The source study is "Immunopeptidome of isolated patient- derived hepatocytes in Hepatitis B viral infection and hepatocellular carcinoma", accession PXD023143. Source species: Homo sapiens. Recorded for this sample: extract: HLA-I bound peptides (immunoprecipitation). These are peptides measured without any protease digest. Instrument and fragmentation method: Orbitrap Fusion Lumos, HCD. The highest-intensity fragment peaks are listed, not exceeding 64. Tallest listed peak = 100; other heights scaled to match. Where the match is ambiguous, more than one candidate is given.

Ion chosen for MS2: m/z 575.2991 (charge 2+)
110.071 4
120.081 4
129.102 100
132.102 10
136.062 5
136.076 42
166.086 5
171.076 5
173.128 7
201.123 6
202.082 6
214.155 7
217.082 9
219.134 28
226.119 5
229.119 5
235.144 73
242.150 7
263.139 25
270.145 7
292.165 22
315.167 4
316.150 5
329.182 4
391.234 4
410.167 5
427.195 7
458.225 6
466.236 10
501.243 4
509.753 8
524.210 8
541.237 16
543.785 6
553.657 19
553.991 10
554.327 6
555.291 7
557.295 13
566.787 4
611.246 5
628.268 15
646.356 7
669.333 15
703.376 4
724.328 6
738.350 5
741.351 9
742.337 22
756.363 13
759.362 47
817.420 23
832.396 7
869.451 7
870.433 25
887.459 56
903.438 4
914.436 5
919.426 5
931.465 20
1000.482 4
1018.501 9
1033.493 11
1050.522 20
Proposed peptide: VYKPSAGNNSL
Match confidence: 0.99
Molecular formula: C50H80N14O17
Theoretical neutral mass: 1148.5826 Da
Error: +0.9 ppm
Explained intensity: 62%
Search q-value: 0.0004
From protein: Beta-2-glycoprotein 1 (APOH, P02749)
Position in protein: 155-165
Measured neutral mass: 1148.584 Da
Order not shown by the fragments: P4-A6
Assignments:
235.14: a_2
887.46: y_9
759.36: y_8
136.08: immonium Y
219.13: y_2
870.43: y_9-NH3
263.14: b_2
817.42: b_8
742.34: y_8-NH3
292.17: internal YK
1050.52: y_10
931.47: b_9
541.24: internal PSAGNN
1033.49: y_10-NH3
132.10: y_1
466.24: b_9^2
741.35: y_8-H2O
1018.50: b_10
509.75: b_10^2
646.36: b_6
869.45: y_9-H2O
427.20: internal PSAGN
201.12: y_2-H2O
202.08: internal NS
914.44: b_9-NH3
316.15: y_3-NH3
391.23: b_3
566.79: prec-NH3^2
501.24: b_10-NH3^2
703.38: b_7
1000.48: b_10-H2O
315.17: y_3-H2O